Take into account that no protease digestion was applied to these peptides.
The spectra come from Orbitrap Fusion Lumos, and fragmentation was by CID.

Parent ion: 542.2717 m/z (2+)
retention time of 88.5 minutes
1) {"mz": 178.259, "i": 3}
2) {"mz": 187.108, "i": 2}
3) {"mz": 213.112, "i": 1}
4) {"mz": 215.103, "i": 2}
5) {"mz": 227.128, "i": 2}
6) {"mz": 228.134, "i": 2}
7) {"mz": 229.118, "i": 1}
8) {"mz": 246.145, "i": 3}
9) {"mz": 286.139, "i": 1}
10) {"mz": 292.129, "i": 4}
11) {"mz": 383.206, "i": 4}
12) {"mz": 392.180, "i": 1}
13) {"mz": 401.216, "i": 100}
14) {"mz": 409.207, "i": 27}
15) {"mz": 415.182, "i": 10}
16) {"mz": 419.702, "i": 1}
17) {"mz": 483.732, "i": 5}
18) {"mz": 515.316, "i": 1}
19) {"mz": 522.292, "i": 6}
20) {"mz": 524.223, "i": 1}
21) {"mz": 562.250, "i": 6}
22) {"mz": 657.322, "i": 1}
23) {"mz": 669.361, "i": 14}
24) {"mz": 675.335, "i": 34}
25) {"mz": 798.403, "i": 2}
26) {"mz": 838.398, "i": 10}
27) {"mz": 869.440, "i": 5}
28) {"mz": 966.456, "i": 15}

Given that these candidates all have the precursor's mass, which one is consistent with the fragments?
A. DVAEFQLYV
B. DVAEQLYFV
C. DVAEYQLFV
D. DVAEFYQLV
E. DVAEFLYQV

DVAEFLYQV, candidate E. Per candidate, the matched b and y ions number 9 for A, 7 for B, 7 for C, 9 for D and 13 for E.

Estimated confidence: 0.99
Annotated peaks: 187.11 a2, 215.10 b2, 228.13 y2-H2O, 229.12 y2-NH3, 246.15 y2, 286.14 b3, 292.13 int(YQ), 392.18 y3-NH3, 409.21 y3, 415.18 b4, 522.29 y4, 562.25 b5, 657.32 b6-H2O, 669.36 y5, 675.34 b6, 798.40 y6, 838.40 b7, 869.44 y7, 966.46 b8